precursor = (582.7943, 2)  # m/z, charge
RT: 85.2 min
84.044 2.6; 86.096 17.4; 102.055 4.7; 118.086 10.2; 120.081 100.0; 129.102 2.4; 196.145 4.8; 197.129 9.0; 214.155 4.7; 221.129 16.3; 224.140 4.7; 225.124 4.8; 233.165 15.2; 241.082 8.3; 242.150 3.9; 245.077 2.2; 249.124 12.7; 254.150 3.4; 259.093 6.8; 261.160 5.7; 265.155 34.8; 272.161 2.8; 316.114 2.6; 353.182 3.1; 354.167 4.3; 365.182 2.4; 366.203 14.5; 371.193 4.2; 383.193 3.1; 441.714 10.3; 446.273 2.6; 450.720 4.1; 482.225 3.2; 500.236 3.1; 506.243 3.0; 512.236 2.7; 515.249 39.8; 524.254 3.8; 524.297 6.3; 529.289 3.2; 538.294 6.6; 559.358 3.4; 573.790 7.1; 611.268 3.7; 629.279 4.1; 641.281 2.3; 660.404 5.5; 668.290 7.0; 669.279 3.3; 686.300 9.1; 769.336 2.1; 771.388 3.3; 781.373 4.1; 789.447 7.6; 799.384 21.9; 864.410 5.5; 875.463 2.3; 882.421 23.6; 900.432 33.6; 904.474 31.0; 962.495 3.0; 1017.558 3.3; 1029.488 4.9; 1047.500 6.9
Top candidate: QLEEEGITFV
Assignment confidence: high, 99%
Monoisotopic mass: 1163.5710 Da
Matched intensity: 68%
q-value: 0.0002
Source protein: SEC14-like protein 1 (SEC14L1, Q92503)
Organism: Homo sapiens
Neutral mass: 1163.574 Da
Marked peaks: imm(F) = 120.081; y2 = 265.155; b8 = 900.432; b8-H2O = 882.421; b7 = 799.384; imm(L/I) = 86.096; int. TF-CO = 221.129; y3 = 366.203; int. TF = 249.124; y1 = 118.086; b6 = 686.300; int. EE-H2O = 241.082; parent-H2O 2+ = 573.790; b6-H2O = 668.290; b9 = 1047.500; int. EE = 259.093; b9-H2O = 1029.488; b2-NH3 = 225.124; imm(E) = 102.055; a2 = 214.155; b2-H2O = 224.140; b3-NH3 = 354.167; b3 = 371.193; b7-H2O = 781.373; b5 = 629.279; b2 = 242.150; b5-H2O = 611.268; int. GIT-H2O = 254.150; a7 = 771.388; b6-NH3 = 669.279; b4-H2O = 482.225; b4 = 500.236; b3-H2O = 353.182; int. GIT = 272.161; imm(E-H2O) = 84.044; int. EEG = 316.114
Apparently also in the isolation window: FLDETLRSLA, charge 2, m/z 582.82; its peaks: b2 = 261.160; y4 = 446.273; y5 = 559.358; y6 = 660.404; y7 = 789.447; b7 = 875.463; y8 = 904.474; b8 = 962.495; y9 = 1017.558

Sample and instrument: Sample origin: Homo sapiens. Conditions of this sample: run type: fraction series; strain: SK-N-MC expressing HLA-A*02:01; material: cells; health: Ewing sarcoma; treatment: interferon gamma; dose: 100 IU/mL; time: 24 h; extract: HLA class I peptides (bb7.2 immunoprecipitation); fraction: 4. The experiment did not involve protease digestion of the sample. Spectra were acquired by HCD fragmentation; the instrument was Orbitrap Fusion.